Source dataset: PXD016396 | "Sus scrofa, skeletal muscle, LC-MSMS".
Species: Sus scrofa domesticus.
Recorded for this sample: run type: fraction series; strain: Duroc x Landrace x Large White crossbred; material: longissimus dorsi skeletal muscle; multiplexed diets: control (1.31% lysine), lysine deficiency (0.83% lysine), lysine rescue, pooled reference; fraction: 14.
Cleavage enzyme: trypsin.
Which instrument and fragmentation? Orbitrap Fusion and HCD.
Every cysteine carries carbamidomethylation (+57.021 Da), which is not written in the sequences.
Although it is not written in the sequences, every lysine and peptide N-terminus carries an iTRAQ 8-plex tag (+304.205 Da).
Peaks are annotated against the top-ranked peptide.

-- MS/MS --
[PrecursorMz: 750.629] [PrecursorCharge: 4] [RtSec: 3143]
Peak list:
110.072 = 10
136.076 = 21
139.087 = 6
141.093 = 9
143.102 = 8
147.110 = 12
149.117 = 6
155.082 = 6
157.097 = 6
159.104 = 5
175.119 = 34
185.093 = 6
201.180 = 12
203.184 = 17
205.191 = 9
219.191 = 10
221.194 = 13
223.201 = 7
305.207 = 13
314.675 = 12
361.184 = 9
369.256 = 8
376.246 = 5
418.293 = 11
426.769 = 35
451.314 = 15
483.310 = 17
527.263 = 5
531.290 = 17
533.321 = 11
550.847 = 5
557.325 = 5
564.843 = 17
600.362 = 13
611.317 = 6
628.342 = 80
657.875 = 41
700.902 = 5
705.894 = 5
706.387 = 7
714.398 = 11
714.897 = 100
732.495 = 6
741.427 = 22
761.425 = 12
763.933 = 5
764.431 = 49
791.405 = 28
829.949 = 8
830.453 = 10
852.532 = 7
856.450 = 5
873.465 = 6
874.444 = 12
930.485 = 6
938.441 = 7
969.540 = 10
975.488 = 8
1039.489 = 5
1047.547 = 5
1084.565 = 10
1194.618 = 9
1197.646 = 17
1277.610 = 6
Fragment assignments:
136.076	imm Y
155.082	int PG
175.119	y1
314.675	y6²⁺
361.184	y3
369.256	b1²⁺
426.769	b2²⁺
483.310	b3²⁺
531.290	y5
564.843	b4²⁺
600.362	b5²⁺
611.317	y6-NH3
628.342	y6
657.875	b6²⁺
705.894	b7-H2O²⁺
706.387	b7-NH3²⁺
714.897	b7²⁺
764.431	b8²⁺
791.405	y7
829.949	b9²⁺
830.453	b9²⁺ isotope
852.532	b2
873.465	b10²⁺
930.485	b12²⁺
938.441	y8
975.488	y9-CH4SO
1039.489	y9
1277.610	y13-CH4SO
Sequence: KDLYAN[Deamidated]NVMSGGTTM[Oxidation]YPGIADR
Certainty: 95%
Formula: C115[13C]14H207N33[15N]2O42S2; Intensity explained: 63%; Bonds covered: 18 of 21